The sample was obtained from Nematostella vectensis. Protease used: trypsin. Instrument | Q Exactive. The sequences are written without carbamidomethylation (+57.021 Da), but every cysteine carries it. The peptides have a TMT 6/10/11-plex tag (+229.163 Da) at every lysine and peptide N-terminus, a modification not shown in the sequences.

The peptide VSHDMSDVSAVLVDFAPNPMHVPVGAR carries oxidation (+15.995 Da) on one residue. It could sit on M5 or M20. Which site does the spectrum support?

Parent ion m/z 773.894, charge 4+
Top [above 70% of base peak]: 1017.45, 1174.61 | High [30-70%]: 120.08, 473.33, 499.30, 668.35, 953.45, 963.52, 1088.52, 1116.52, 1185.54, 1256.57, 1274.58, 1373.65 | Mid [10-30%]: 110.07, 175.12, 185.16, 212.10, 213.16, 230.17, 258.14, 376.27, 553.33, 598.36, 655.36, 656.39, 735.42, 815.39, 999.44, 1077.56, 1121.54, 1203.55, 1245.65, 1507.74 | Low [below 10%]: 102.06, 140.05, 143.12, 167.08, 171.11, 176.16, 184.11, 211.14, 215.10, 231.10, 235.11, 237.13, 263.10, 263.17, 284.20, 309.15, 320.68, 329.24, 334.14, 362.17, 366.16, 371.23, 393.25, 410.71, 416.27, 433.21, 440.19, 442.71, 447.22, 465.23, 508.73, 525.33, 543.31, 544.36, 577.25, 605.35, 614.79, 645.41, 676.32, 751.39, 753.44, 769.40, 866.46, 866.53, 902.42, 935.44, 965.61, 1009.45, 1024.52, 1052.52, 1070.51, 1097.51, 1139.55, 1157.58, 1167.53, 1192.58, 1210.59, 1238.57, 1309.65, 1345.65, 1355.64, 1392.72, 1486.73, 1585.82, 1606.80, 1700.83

The modified residue is M5: VSHDM[Oxidation]SDVSAVLVDFAPNPMHVPVGAR. ion(s): y9 at 963.52, b7 at 1017.45 and y11 at 1174.61 | fits: M5 | does not fit: M20.

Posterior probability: 0.99
Ion assignments: 110.07 is immonium H; 120.08 is immonium F; 143.12 is AV-CO internal; 171.11 is AV internal; 175.12 is y1; 184.11 is PN-CO internal; 185.16 is VL-CO internal; 212.10 is PN internal; 213.16 is VL internal; 215.10 is DV internal; 230.17 is cleaved tag; 235.11 is DF-CO internal; 237.13 is HV internal; 258.14 is VSA internal; 263.10 is DF internal; 284.20 is AVL internal; 309.15 is PNP internal; 329.24 is b1; 334.14 is DFA internal; 362.17 is VDF internal; 366.16 is PMH internal; 371.23 is SAVL internal; 416.27 is b2; 433.21 is VDFA internal; 440.19 is PNPM internal; 442.71 is b6-H2O 2+; 465.23 is PMHV internal; 499.30 is y5; 525.33 is a3; 553.33 is b3; 577.25 is PNPMH internal; 598.36 is y6; 668.35 is b4; 676.32 is PNPMHV internal; 735.42 is y7; 751.39 is b5-CH4SO; 815.39 is b5; 866.46 is y8; 902.42 is b6; 953.45 is b7-CH4SO; 963.52 is y9; 999.44 is b7-H2O; 1017.45 is b7; 1052.52 is b8-CH4SO; 1077.56 is y10; 1088.52 is a8; 1116.52 is b8; 1139.55 is b9-CH4SO; 1157.58 is y11-NH3; 1174.61 is y11; 1185.54 is b9-H2O; 1203.55 is b9; 1210.59 is b10-CH4SO; 1245.65 is y12; 1256.57 is b10-H2O; 1274.58 is b10; 1309.65 is b11-CH4SO; 1345.65 is a11; 1355.64 is b11-H2O; 1373.65 is b11; 1392.72 is y13; 1486.73 is b12; 1507.74 is y14; 1606.80 is y15; 1700.83 is b14